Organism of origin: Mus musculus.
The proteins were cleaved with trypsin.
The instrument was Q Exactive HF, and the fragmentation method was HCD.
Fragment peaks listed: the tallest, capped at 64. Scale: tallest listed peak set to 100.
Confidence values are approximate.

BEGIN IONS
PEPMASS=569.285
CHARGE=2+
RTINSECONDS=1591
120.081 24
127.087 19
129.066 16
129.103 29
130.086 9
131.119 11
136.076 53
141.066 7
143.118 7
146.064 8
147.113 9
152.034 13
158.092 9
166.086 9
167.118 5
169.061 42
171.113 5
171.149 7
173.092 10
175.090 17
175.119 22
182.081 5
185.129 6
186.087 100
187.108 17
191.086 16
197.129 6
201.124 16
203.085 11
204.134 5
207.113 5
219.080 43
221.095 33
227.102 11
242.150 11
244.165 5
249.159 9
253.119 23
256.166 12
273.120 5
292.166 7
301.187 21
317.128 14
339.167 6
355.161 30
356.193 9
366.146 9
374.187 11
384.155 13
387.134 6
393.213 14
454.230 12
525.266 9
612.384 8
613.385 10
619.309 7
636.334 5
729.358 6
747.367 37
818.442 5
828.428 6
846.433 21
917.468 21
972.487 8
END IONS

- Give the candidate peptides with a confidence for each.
  KYTPEQVAMA, very strong

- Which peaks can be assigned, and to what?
  221.095 [y2+], 292.166 [b2+], 393.213 [b3+], 619.309 [b5+], 747.367 [b6+], 374.187 [b6++], 846.433 [b7+], 917.468 [b8+], 203.085 [y2-H2O+], 729.358 [b6-H2O+], 828.428 [b7-H2O+], 818.442 [a7+], 355.161 [internal-PEQ], 454.230 [internal-PEQV], 525.266 [internal-PEQVA], 136.076 [imm(Y)]

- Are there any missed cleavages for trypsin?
  Yes, 1: after K1.

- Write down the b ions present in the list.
  b2, b3, b5, b6, b7 and b8.

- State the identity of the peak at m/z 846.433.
  The signal at m/z 846.433 corresponds to b7+, namely the first 7 residues (KYTPEQV), charge 1+.

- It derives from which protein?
  Fructose-bisphosphate aldolase B (Aldob, Q91Y97), residues 243 to 252.